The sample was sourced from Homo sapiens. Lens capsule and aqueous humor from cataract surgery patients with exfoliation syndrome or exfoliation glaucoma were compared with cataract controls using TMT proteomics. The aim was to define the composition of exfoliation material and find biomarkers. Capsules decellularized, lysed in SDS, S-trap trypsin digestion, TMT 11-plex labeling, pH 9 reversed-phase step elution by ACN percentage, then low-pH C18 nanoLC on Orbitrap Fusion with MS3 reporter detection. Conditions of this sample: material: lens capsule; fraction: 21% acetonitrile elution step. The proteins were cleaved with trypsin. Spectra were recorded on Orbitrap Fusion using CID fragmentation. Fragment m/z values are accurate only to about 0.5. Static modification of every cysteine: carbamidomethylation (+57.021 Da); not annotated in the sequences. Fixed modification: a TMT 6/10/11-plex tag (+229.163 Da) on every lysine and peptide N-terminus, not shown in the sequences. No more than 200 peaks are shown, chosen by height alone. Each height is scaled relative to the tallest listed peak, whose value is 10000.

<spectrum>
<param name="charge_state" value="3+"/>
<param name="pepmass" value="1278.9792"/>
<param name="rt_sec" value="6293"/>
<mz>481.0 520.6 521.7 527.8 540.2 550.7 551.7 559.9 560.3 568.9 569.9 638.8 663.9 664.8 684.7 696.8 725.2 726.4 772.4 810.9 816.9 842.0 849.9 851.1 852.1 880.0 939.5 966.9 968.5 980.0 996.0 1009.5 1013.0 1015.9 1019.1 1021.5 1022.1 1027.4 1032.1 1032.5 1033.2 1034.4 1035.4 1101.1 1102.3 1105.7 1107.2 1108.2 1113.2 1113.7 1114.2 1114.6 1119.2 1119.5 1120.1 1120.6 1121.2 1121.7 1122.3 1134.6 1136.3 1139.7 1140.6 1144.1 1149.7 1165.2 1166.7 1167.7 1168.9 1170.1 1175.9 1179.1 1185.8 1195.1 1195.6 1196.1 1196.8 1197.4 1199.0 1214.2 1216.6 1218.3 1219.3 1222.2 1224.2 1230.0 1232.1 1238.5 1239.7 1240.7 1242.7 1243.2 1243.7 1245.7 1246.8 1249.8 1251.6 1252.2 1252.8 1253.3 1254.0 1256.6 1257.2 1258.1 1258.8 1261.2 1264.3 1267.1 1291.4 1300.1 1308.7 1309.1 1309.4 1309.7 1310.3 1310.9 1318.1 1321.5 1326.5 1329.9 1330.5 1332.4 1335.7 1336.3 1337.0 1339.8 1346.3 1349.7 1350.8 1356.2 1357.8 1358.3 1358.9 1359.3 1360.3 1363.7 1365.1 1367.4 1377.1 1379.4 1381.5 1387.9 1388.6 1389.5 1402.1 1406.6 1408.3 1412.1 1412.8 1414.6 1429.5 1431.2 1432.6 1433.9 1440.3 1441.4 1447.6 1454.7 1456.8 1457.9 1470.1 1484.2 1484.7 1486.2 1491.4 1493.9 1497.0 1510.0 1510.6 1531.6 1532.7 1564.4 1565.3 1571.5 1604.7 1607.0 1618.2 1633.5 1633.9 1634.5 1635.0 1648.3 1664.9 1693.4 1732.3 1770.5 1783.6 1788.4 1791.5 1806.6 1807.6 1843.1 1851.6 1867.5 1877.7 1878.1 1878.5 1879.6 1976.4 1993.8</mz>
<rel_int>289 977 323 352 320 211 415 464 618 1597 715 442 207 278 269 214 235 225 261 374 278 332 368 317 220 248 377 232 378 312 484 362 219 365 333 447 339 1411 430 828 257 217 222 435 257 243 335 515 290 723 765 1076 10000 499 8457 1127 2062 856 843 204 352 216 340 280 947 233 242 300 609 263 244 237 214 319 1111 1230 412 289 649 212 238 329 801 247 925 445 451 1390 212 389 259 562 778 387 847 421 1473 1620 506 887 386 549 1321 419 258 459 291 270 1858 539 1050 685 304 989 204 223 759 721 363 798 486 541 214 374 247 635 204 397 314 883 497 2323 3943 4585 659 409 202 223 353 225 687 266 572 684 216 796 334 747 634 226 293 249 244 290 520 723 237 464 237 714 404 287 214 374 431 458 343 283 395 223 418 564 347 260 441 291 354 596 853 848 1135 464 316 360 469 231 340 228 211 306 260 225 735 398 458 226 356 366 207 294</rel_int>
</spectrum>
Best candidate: ATVYSVEQDNDLELADAYYLGGVPPDQLPPSLR - 90%
Calculated monoisotopic mass: 3833.9203 Da
Intensity explained: 8%
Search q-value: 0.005
Species: Homo sapiens
Neutral mass: 3833.916 Da
Peak identities: 1358.9 is b23(2+) | 1252.2 is b20(2+) | 1195.6 is b19(2+) | 1308.7 is a10 | 1633.9 is b28(2+) | 1032.5 is b17(2+) | 1119.5 is y10 | 1843.1 is y17